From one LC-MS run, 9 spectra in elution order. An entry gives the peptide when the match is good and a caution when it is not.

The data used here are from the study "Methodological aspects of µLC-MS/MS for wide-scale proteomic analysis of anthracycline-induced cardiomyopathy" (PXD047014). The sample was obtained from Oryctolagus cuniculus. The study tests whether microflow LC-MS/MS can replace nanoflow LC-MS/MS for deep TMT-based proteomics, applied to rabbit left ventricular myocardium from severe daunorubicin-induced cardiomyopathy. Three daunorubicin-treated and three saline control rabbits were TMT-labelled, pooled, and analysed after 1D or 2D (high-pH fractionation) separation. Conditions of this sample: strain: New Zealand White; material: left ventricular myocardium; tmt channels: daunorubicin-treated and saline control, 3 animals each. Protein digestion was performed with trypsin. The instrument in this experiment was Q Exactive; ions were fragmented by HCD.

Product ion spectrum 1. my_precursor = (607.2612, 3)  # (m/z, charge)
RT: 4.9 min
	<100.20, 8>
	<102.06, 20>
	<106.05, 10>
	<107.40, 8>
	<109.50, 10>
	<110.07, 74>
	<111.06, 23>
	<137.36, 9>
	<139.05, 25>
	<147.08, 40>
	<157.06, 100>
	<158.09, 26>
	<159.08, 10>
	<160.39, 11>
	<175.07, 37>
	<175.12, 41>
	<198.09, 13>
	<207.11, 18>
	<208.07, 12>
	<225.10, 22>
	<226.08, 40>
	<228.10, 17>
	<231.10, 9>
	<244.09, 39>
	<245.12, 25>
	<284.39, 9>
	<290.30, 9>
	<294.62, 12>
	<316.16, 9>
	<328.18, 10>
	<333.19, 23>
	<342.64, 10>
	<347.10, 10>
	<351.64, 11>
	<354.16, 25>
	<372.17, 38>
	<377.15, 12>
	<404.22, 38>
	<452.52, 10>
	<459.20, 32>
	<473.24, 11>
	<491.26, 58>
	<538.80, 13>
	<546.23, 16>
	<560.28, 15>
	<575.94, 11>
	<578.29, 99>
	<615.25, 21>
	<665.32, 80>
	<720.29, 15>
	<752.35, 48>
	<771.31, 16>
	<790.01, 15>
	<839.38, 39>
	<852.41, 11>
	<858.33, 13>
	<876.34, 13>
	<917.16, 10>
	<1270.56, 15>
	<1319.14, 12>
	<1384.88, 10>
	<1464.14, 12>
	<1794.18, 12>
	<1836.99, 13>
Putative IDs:
1. SFHSSSSSSSSSSSSAASR, probability 99%
Fragment assignments:
	<100.20, 8> unassigned
	<102.06, 20> unassigned
	<106.05, 10> unassigned
	<107.40, 8> unassigned
	<109.50, 10> unassigned
	<110.07, 74> H immonium
	<111.06, 23> unassigned
	<137.36, 9> unassigned
	<139.05, 25> unassigned
	<147.08, 40> internal SS-CO
	<157.06, 100> internal SS-H2O
	<158.09, 26> y1-NH3
	<159.08, 10> internal SA
	<160.39, 11> unassigned
	<175.07, 37> internal SS
	<175.12, 41> y1
	<198.09, 13> unassigned
	<207.11, 18> a2
	<208.07, 12> unassigned
	<225.10, 22> internal HS
	<226.08, 40> unassigned
	<228.10, 17> unassigned
	<231.10, 9> unassigned
	<244.09, 39> unassigned
	<245.12, 25> y2-NH3
	<284.39, 9> unassigned
	<290.30, 9> unassigned
	<294.62, 12> unassigned
	<316.16, 9> y3-NH3
	<328.18, 10> unassigned
	<333.19, 23> y3
	<342.64, 10> unassigned
	<347.10, 10> unassigned
	<351.64, 11> b7-H2O^2
	<354.16, 25> b3-H2O
	<372.17, 38> b3
	<377.15, 12> unassigned
	<404.22, 38> y4
	<452.52, 10> unassigned
	<459.20, 32> b4
	<473.24, 11> y5-H2O
	<491.26, 58> y5
	<538.80, 13> unassigned
	<546.23, 16> b5
	<560.28, 15> y6-H2O
	<575.94, 11> unassigned
	<578.29, 99> y6
	<615.25, 21> b6-H2O
	<665.32, 80> y7
	<720.29, 15> b7
	<752.35, 48> y8
	<771.31, 16> unassigned
	<790.01, 15> unassigned
	<839.38, 39> y9
	<852.41, 11> unassigned
	<858.33, 13> unassigned
	<876.34, 13> b9-H2O
	<917.16, 10> unassigned
	<1270.56, 15> unassigned
	<1319.14, 12> unassigned
	<1384.88, 10> unassigned
	<1464.14, 12> unassigned
	<1794.18, 12> unassigned
	<1836.99, 13> unassigned

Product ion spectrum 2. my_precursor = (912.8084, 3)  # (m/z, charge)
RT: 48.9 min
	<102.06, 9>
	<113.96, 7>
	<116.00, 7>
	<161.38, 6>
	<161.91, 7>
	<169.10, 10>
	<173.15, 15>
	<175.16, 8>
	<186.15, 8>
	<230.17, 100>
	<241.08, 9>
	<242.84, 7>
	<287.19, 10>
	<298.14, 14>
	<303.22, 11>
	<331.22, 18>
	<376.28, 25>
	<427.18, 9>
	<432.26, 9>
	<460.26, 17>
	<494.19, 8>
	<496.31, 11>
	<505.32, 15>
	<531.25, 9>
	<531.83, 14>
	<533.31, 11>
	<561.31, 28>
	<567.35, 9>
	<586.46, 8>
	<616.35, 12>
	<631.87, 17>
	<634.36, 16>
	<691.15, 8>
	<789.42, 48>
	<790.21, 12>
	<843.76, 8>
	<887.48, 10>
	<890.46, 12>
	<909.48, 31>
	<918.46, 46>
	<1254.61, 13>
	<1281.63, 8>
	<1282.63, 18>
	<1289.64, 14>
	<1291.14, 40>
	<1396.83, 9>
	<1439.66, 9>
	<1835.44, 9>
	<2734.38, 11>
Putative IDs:
1. [TMT6plex]-TETVEEPAEEEEAAK[TMT6plex]EEK[TMT6plex] at M+1, probability 99%
Fragment assignments:
	<102.06, 9> E immonium
	<113.96, 7> unassigned
	<116.00, 7> unassigned
	<161.38, 6> unassigned
	<161.91, 7> unassigned
	<169.10, 10> internal PA
	<173.15, 15> unassigned
	<175.16, 8> unassigned
	<186.15, 8> unassigned
	<230.17, 100> tag ion
	<241.08, 9> unassigned
	<242.84, 7> unassigned
	<287.19, 10> unassigned
	<298.14, 14> internal EPA
	<303.22, 11> a1
	<331.22, 18> b1
	<376.28, 25> y1
	<427.18, 9> internal EEPA
	<432.26, 9> a2
	<460.26, 17> b2
	<494.19, 8> unassigned
	<496.31, 11> y4^2
	<505.32, 15> y2
	<531.25, 9> unassigned
	<531.83, 14> y5^2
	<533.31, 11> a3
	<561.31, 28> b3
	<567.35, 9> y6^2
	<586.46, 8> unassigned
	<616.35, 12> y3-H2O
	<631.87, 17> y7^2
	<634.36, 16> y3
	<691.15, 8> unassigned
	<789.42, 48> b5
	<790.21, 12> unassigned
	<843.76, 8> unassigned
	<887.48, 10> unassigned
	<890.46, 12> a6
	<909.48, 31> y12^2
	<918.46, 46> b6
	<1254.61, 13> unassigned
	<1281.63, 8> unassigned
	<1282.63, 18> unassigned
	<1289.64, 14> unassigned
	<1291.14, 40> unassigned
	<1396.83, 9> unassigned
	<1439.66, 9> unassigned
	<1835.44, 9> unassigned
	<2734.38, 11> unassigned

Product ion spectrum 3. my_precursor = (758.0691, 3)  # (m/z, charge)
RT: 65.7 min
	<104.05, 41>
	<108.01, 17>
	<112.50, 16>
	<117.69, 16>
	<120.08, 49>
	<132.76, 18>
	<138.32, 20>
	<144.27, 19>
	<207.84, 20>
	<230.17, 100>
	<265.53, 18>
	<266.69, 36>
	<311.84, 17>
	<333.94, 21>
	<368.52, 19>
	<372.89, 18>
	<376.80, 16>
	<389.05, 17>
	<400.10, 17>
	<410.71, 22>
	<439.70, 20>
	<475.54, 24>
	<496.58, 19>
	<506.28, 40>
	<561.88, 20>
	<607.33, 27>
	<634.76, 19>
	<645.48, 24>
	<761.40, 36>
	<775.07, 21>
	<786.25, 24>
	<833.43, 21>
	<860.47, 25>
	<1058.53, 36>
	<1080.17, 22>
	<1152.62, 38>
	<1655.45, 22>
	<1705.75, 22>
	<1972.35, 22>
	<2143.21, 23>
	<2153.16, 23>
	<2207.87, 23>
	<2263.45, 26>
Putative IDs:
1. [TMT6plex]-FETPGVMQFTNEEK[TMT6plex]R at M+1, probability 80%
2. anything else, probability 20%
Fragment assignments:
	<104.05, 41> M immonium
	<108.01, 17> unassigned
	<112.50, 16> unassigned
	<117.69, 16> unassigned
	<120.08, 49> F immonium
	<132.76, 18> unassigned
	<138.32, 20> unassigned
	<144.27, 19> unassigned
	<207.84, 20> unassigned
	<230.17, 100> tag ion
	<265.53, 18> unassigned
	<266.69, 36> y2^2
	<311.84, 17> unassigned
	<333.94, 21> unassigned
	<368.52, 19> unassigned
	<372.89, 18> unassigned
	<376.80, 16> unassigned
	<389.05, 17> unassigned
	<400.10, 17> unassigned
	<410.71, 22> unassigned
	<439.70, 20> unassigned
	<475.54, 24> unassigned
	<496.58, 19> unassigned
	<506.28, 40> b2
	<561.88, 20> unassigned
	<607.33, 27> b3
	<634.76, 19> unassigned
	<645.48, 24> unassigned
	<761.40, 36> b5
	<775.07, 21> unassigned
	<786.25, 24> unassigned
	<833.43, 21> unassigned
	<860.47, 25> b6
	<1058.53, 36> unassigned
	<1080.17, 22> unassigned
	<1152.62, 38> y7
	<1655.45, 22> unassigned
	<1705.75, 22> unassigned
	<1972.35, 22> unassigned
	<2143.21, 23> unassigned
	<2153.16, 23> unassigned
	<2207.87, 23> unassigned
	<2263.45, 26> unassigned

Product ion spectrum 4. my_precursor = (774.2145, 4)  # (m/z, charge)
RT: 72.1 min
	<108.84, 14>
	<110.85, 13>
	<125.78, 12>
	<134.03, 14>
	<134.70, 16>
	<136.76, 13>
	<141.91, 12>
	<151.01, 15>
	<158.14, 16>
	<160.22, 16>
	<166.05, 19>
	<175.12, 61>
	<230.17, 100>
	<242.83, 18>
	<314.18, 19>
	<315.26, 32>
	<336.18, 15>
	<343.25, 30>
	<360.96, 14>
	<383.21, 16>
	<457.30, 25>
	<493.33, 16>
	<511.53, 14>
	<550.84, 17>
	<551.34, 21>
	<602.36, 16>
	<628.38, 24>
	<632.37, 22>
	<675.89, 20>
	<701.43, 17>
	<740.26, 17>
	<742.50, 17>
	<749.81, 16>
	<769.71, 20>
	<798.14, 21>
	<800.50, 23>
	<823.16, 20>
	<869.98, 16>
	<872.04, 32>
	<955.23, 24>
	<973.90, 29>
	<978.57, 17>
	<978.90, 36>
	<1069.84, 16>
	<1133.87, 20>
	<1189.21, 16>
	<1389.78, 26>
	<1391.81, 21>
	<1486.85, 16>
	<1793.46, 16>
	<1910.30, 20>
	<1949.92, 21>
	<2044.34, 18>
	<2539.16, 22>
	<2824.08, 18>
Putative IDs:
1. [TMT6plex]-IVADK[TMT6plex]DYSVTANSK[TMT6plex]IVVVTAGVR at M+1, probability 99%
Fragment assignments:
	<108.84, 14> unassigned
	<110.85, 13> unassigned
	<125.78, 12> unassigned
	<134.03, 14> unassigned
	<134.70, 16> unassigned
	<136.76, 13> unassigned
	<141.91, 12> unassigned
	<151.01, 15> unassigned
	<158.14, 16> unassigned
	<160.22, 16> unassigned
	<166.05, 19> unassigned
	<175.12, 61> y1
	<230.17, 100> tag ion
	<242.83, 18> unassigned
	<314.18, 19> y3-NH3
	<315.26, 32> a1
	<336.18, 15> unassigned
	<343.25, 30> b1
	<360.96, 14> unassigned
	<383.21, 16> unassigned
	<457.30, 25> y9^2
	<493.33, 16> b5^2
	<511.53, 14> unassigned
	<550.84, 17> b6^2
	<551.34, 21> b6^2 13C
	<602.36, 16> y6
	<628.38, 24> b4
	<632.37, 22> b7^2
	<675.89, 20> b8^2
	<701.43, 17> y7
	<740.26, 17> unassigned
	<742.50, 17> unassigned
	<749.81, 16> unassigned
	<769.71, 20> parent-NH3^4
	<798.14, 21> b16^3
	<800.50, 23> y8
	<823.16, 20> unassigned
	<869.98, 16> unassigned
	<872.04, 32> y15^2
	<955.23, 24> unassigned
	<973.90, 29> unassigned
	<978.57, 17> unassigned
	<978.90, 36> unassigned
	<1069.84, 16> unassigned
	<1133.87, 20> unassigned
	<1189.21, 16> unassigned
	<1389.78, 26> unassigned
	<1391.81, 21> unassigned
	<1486.85, 16> unassigned
	<1793.46, 16> unassigned
	<1910.30, 20> unassigned
	<1949.92, 21> unassigned
	<2044.34, 18> unassigned
	<2539.16, 22> unassigned
	<2824.08, 18> unassigned

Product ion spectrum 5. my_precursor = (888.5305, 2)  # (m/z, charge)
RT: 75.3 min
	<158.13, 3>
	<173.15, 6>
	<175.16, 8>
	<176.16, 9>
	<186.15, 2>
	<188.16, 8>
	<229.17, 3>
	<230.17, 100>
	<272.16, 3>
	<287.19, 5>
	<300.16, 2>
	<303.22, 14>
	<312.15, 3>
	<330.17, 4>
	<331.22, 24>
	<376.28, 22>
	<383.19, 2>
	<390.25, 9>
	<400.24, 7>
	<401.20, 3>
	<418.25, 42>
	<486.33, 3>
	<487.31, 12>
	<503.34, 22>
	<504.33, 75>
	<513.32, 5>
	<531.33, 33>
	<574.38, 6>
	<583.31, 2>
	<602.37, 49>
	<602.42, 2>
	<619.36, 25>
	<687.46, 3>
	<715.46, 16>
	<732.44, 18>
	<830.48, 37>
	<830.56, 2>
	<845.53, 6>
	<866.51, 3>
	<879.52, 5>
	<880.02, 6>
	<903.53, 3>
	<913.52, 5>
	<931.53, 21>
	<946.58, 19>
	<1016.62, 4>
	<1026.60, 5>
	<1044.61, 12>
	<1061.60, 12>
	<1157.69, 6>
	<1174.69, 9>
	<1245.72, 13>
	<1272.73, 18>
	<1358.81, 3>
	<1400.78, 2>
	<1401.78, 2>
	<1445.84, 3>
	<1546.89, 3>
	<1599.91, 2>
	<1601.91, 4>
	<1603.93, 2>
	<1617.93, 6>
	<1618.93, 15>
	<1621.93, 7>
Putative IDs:
1. [TMT6plex]-TSIAIDTIIN[Deamidated]QK[TMT6plex], probability 99%
Fragment assignments:
	<158.13, 3> unassigned
	<173.15, 6> unassigned
	<175.16, 8> unassigned
	<176.16, 9> unassigned
	<186.15, 2> unassigned
	<188.16, 8> unassigned
	<229.17, 3> unassigned
	<230.17, 100> tag ion
	<272.16, 3> internal SIA
	<287.19, 5> unassigned
	<300.16, 2> internal AID
	<303.22, 14> a1
	<312.15, 3> internal IDT-H2O
	<330.17, 4> internal IDT
	<331.22, 24> b1
	<376.28, 22> y1
	<383.19, 2> unassigned
	<390.25, 9> a2
	<400.24, 7> b2-H2O
	<401.20, 3> internal AIDT
	<418.25, 42> b2
	<486.33, 3> y2-H2O
	<487.31, 12> y2-NH3
	<503.34, 22> a3
	<504.33, 75> y2
	<513.32, 5> b3-H2O
	<531.33, 33> b3
	<574.38, 6> a4
	<583.31, 2> unassigned
	<602.37, 49> b4
	<602.42, 2> unassigned
	<619.36, 25> y3
	<687.46, 3> a5
	<715.46, 16> b5
	<732.44, 18> y4
	<830.48, 37> b6
	<830.56, 2> unassigned
	<845.53, 6> y5
	<866.51, 3> unassigned
	<879.52, 5> parent-H2O^2
	<880.02, 6> parent-H2O^2 13C
	<903.53, 3> a7
	<913.52, 5> b7-H2O
	<931.53, 21> b7
	<946.58, 19> y6
	<1016.62, 4> a8
	<1026.60, 5> b8-H2O
	<1044.61, 12> b8
	<1061.60, 12> y7
	<1157.69, 6> b9
	<1174.69, 9> y8
	<1245.72, 13> y9
	<1272.73, 18> b10
	<1358.81, 3> y10
	<1400.78, 2> b11
	<1401.78, 2> b11 13C
	<1445.84, 3> y11
	<1546.89, 3> unassigned
	<1599.91, 2> unassigned
	<1601.91, 4> unassigned
	<1603.93, 2> unassigned
	<1617.93, 6> unassigned
	<1618.93, 15> unassigned
	<1621.93, 7> unassigned

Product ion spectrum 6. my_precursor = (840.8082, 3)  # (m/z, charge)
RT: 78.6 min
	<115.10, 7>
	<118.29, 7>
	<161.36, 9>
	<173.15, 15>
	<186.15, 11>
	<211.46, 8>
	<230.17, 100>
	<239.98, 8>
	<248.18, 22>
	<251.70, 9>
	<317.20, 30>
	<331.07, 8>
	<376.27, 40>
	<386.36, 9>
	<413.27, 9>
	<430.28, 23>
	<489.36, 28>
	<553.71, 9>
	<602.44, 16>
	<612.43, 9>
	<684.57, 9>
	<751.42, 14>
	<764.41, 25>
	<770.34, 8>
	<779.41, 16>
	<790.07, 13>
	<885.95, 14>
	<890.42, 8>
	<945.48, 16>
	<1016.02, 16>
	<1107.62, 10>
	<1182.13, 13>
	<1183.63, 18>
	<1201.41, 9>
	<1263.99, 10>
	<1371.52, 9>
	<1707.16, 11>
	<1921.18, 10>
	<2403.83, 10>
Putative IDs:
1. [TMT6plex]-SIYGEK[TMT6plex]FEDENFLLK[TMT6plex] at M+1, probability 99%
Fragment assignments:
	<115.10, 7> unassigned
	<118.29, 7> unassigned
	<161.36, 9> unassigned
	<173.15, 15> unassigned
	<186.15, 11> unassigned
	<211.46, 8> unassigned
	<230.17, 100> tag ion
	<239.98, 8> unassigned
	<248.18, 22> unassigned
	<251.70, 9> unassigned
	<317.20, 30> b1
	<331.07, 8> unassigned
	<376.27, 40> y1
	<386.36, 9> unassigned
	<413.27, 9> unassigned
	<430.28, 23> b2
	<489.36, 28> y2
	<553.71, 9> unassigned
	<602.44, 16> y3
	<612.43, 9> unassigned
	<684.57, 9> unassigned
	<751.42, 14> a5
	<764.41, 25> b9^2
	<770.34, 8> unassigned
	<779.41, 16> b5
	<790.07, 13> unassigned
	<885.95, 14> b11^2
	<890.42, 8> unassigned
	<945.48, 16> unassigned
	<1016.02, 16> b13^2
	<1107.62, 10> y7
	<1182.13, 13> unassigned
	<1183.63, 18> unassigned
	<1201.41, 9> unassigned
	<1263.99, 10> unassigned
	<1371.52, 9> unassigned
	<1707.16, 11> unassigned
	<1921.18, 10> unassigned
	<2403.83, 10> unassigned

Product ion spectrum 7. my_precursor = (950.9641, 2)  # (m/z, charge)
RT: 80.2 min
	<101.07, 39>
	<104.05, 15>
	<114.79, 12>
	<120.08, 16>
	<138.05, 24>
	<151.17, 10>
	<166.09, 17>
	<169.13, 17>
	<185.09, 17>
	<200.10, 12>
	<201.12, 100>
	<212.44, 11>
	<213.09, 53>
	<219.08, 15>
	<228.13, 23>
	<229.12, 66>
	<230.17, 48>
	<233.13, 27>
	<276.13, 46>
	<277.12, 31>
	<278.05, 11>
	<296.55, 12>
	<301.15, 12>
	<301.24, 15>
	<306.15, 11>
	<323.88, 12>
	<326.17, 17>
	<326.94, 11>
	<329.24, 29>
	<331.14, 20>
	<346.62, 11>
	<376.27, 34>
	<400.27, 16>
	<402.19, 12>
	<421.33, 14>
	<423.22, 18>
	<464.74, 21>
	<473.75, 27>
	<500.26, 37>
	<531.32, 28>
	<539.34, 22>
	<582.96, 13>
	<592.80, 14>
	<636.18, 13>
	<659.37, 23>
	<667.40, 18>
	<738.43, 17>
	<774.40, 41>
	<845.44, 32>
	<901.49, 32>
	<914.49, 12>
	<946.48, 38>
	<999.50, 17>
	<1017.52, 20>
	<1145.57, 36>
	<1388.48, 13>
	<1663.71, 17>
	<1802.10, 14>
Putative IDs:
1. [TMT6plex]-VAMQDATAQM[Oxidation]AMLQF, probability 60%
2. [TMT6plex]-VAMQDATAQMAM[Oxidation]LQF, probability 35%
The site of the modification is ambiguous.
Fragment assignments (first sequence):
	<101.07, 39> Q immonium
	<104.05, 15> M immonium
	<114.79, 12> unassigned
	<120.08, 16> F immonium
	<138.05, 24> unassigned
	<151.17, 10> unassigned
	<166.09, 17> y1
	<169.13, 17> unassigned
	<185.09, 17> unassigned
	<200.10, 12> unassigned
	<201.12, 100> unassigned
	<212.44, 11> unassigned
	<213.09, 53> unassigned
	<219.08, 15> unassigned
	<228.13, 23> unassigned
	<229.12, 66> unassigned
	<230.17, 48> tag ion
	<233.13, 27> unassigned
	<276.13, 46> y2-H2O
	<277.12, 31> y2-NH3
	<278.05, 11> unassigned
	<296.55, 12> unassigned
	<301.15, 12> internal TAQ
	<301.24, 15> a1
	<306.15, 11> unassigned
	<323.88, 12> unassigned
	<326.17, 17> unassigned
	<326.94, 11> unassigned
	<329.24, 29> b1
	<331.14, 20> internal AMQ
	<346.62, 11> unassigned
	<376.27, 34> unassigned
	<400.27, 16> b2
	<402.19, 12> unassigned
	<421.33, 14> unassigned
	<423.22, 18> unassigned
	<464.74, 21> unassigned
	<473.75, 27> unassigned
	<500.26, 37> unassigned
	<531.32, 28> b3
	<539.34, 22> unassigned
	<582.96, 13> unassigned
	<592.80, 14> unassigned
	<636.18, 13> unassigned
	<659.37, 23> b4
	<667.40, 18> unassigned
	<738.43, 17> unassigned
	<774.40, 41> b5
	<845.44, 32> b6
	<901.49, 32> unassigned
	<914.49, 12> unassigned
	<946.48, 38> b7
	<999.50, 17> unassigned
	<1017.52, 20> b8
	<1145.57, 36> b9
	<1388.48, 13> unassigned
	<1663.71, 17> unassigned
	<1802.10, 14> unassigned

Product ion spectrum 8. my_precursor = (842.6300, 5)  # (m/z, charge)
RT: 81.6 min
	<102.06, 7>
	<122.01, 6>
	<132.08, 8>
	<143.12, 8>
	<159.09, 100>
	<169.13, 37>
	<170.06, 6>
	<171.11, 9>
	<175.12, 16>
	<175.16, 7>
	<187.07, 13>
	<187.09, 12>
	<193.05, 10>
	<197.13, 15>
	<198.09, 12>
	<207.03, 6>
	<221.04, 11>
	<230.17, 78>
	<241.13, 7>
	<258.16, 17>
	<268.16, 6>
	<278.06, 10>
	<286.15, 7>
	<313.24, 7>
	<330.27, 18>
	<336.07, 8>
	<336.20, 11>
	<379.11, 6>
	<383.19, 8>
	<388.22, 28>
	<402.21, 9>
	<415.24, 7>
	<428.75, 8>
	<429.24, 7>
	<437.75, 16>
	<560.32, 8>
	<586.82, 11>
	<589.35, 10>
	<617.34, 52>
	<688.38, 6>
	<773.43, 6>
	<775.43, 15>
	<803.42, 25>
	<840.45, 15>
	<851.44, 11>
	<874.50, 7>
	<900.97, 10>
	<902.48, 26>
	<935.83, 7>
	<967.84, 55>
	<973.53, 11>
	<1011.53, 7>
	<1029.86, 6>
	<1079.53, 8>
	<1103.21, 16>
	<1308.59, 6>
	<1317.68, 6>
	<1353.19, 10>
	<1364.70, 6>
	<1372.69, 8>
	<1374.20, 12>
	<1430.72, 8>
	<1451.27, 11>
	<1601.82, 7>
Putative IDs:
1. [TMT6plex]-ESTGAQVQVAGDM[Oxidation]LPN[Deamidated]STERAITIAGVPQSVTEC[Methylthio]VK[TMT6plex] at M+1, probability 30%
2. [TMT6plex]-ESTGAQVQVAGDM[Oxidation]LPNSTERAITIAGVPQSVTEC[Methylthio]VK[TMT6plex] at M+2, probability 5%
3. [TMT6plex]-ESTGAQVQVAGDM[Oxidation]LPNSTERAITIAGVPQ[Deamidated]SVTEC[Methylthio]VK[TMT6plex] at M+1, probability 5%
4. anything else, probability 60%
Deamidation and a 13C precursor both add about 1 Da.
Fragment assignments (first sequence):
	<102.06, 7> E immonium
	<122.01, 6> unassigned
	<132.08, 8> unassigned
	<143.12, 8> unassigned
	<159.09, 100> unassigned
	<169.13, 37> unassigned
	<170.06, 6> unassigned
	<171.11, 9> unassigned
	<175.12, 16> unassigned
	<175.16, 7> unassigned
	<187.07, 13> unassigned
	<187.09, 12> unassigned
	<193.05, 10> unassigned
	<197.13, 15> unassigned
	<198.09, 12> unassigned
	<207.03, 6> unassigned
	<221.04, 11> unassigned
	<230.17, 78> tag ion
	<241.13, 7> unassigned
	<258.16, 17> unassigned
	<268.16, 6> unassigned
	<278.06, 10> unassigned
	<286.15, 7> unassigned
	<313.24, 7> unassigned
	<330.27, 18> unassigned
	<336.07, 8> unassigned
	<336.20, 11> unassigned
	<379.11, 6> unassigned
	<383.19, 8> unassigned
	<388.22, 28> unassigned
	<402.21, 9> unassigned
	<415.24, 7> unassigned
	<428.75, 8> unassigned
	<429.24, 7> unassigned
	<437.75, 16> unassigned
	<560.32, 8> unassigned
	<586.82, 11> unassigned
	<589.35, 10> unassigned
	<617.34, 52> unassigned
	<688.38, 6> unassigned
	<773.43, 6> unassigned
	<775.43, 15> unassigned
	<803.42, 25> b6
	<840.45, 15> unassigned
	<851.44, 11> unassigned
	<874.50, 7> unassigned
	<900.97, 10> unassigned
	<902.48, 26> b7
	<935.83, 7> unassigned
	<967.84, 55> unassigned
	<973.53, 11> unassigned
	<1011.53, 7> unassigned
	<1029.86, 6> unassigned
	<1079.53, 8> unassigned
	<1103.21, 16> unassigned
	<1308.59, 6> unassigned
	<1317.68, 6> unassigned
	<1353.19, 10> unassigned
	<1364.70, 6> y10
	<1372.69, 8> b12
	<1374.20, 12> unassigned
	<1430.72, 8> unassigned
	<1451.27, 11> unassigned
	<1601.82, 7> unassigned

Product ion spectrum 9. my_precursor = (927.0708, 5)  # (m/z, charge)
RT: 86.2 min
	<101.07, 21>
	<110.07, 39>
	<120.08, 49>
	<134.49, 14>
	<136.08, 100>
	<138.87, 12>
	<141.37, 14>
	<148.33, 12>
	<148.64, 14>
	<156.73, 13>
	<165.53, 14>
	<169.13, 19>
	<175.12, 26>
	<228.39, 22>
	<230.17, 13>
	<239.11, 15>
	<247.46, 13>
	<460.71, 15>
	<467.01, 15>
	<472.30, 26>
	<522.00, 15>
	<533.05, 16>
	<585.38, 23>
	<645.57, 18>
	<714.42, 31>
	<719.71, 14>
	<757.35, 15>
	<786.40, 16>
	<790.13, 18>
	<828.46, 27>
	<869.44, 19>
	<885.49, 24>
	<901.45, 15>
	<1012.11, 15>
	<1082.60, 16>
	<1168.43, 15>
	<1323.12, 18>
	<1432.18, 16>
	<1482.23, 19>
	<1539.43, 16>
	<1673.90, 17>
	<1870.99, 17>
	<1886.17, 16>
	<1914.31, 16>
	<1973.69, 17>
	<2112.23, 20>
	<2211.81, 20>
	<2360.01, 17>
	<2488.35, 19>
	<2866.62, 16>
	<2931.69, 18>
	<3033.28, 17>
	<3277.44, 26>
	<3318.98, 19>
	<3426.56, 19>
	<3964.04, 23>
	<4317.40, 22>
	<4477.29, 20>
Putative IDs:
1. [TMT6plex]-ELLENGPVQALMEVHEDFFLYQGGIYSHTPVSLERPER at M+2, probability 30%
2. [TMT6plex]-ELLENGPVQ[Deamidated]ALMEVHEDFFLYQGGIYSHTPVSLERPER at M+1, probability 15%
3. [TMT6plex]-ELLENGPVQALMEVHEDFFLYQ[Deamidated]GGIYSHTPVSLERPER at M+1, probability 15%
4. anything else, probability 40%
Deamidation and a 13C precursor both add about 1 Da.
Fragment assignments (first sequence):
	<101.07, 21> Q immonium
	<110.07, 39> H immonium
	<120.08, 49> F immonium
	<134.49, 14> unassigned
	<136.08, 100> Y immonium
	<138.87, 12> unassigned
	<141.37, 14> unassigned
	<148.33, 12> unassigned
	<148.64, 14> unassigned
	<156.73, 13> unassigned
	<165.53, 14> unassigned
	<169.13, 19> unassigned
	<175.12, 26> y1
	<228.39, 22> unassigned
	<230.17, 13> tag ion
	<239.11, 15> unassigned
	<247.46, 13> unassigned
	<460.71, 15> unassigned
	<467.01, 15> unassigned
	<472.30, 26> b2
	<522.00, 15> unassigned
	<533.05, 16> unassigned
	<585.38, 23> b3
	<645.57, 18> unassigned
	<714.42, 31> b4
	<719.71, 14> unassigned
	<757.35, 15> unassigned
	<786.40, 16> unassigned
	<790.13, 18> unassigned
	<828.46, 27> b5
	<869.44, 19> y7-NH3
	<885.49, 24> b6
	<901.45, 15> unassigned
	<1012.11, 15> unassigned
	<1082.60, 16> y9
	<1168.43, 15> unassigned
	<1323.12, 18> unassigned
	<1432.18, 16> unassigned
	<1482.23, 19> unassigned
	<1539.43, 16> unassigned
	<1673.90, 17> unassigned
	<1870.99, 17> unassigned
	<1886.17, 16> unassigned
	<1914.31, 16> unassigned
	<1973.69, 17> unassigned
	<2112.23, 20> unassigned
	<2211.81, 20> unassigned
	<2360.01, 17> unassigned
	<2488.35, 19> unassigned
	<2866.62, 16> unassigned
	<2931.69, 18> unassigned
	<3033.28, 17> unassigned
	<3277.44, 26> unassigned
	<3318.98, 19> unassigned
	<3426.56, 19> unassigned
	<3964.04, 23> unassigned
	<4317.40, 22> unassigned
	<4477.29, 20> unassigned